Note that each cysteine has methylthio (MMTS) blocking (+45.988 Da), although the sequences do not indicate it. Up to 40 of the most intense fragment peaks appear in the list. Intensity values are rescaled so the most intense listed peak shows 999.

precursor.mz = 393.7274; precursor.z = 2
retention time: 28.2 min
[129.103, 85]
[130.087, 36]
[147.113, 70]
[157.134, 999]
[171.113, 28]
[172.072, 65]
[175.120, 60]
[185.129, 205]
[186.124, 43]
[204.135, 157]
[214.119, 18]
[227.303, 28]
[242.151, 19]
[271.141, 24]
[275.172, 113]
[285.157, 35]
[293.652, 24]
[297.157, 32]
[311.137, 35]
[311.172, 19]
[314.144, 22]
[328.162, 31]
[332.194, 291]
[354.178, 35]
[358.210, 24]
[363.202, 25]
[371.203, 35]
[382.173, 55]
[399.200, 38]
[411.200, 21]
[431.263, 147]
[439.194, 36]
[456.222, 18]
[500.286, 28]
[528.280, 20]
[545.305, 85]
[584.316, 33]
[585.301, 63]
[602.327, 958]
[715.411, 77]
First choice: ALGNVGAGK
ID confidence: 99%
Could also be: none close
Theoretical neutral mass: 785.4396 Da
Backbone bonds with an ion: 8 of 8
Neutral mass: 785.440 Da
Cleavage: one end was not made by the enzyme
Interpreted peaks: 129.10 y1-H2O, 130.09 y1-NH3, 147.11 y1, 157.13 a2, 171.11 int(LG), 172.07 int(GN), 185.13 b2, 186.12 y2-H2O, 204.14 y2, 214.12 int(NV), 242.15 b3, 271.14 int(GNV), 275.17 y3, 285.16 int(LGN), 328.16 int(GNVG), 332.19 y4, 358.21 y8++, 431.26 y5, 528.28 y6-NH3, 545.31 y6, 585.30 y7-NH3, 602.33 y7, 715.41 y8

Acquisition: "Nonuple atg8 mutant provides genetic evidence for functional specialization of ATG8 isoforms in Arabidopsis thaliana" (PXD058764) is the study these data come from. Sample species: Arabidopsis thaliana. Conditions of this sample: strain: Col-0; material: seedlings, 7-day-old; extract: streptavidin pull-down of biotinylated proteins, on-bead trypsin digest. Enzyme: trypsin. Instrument and fragmentation method: Orbitrap Exploris 480, HCD.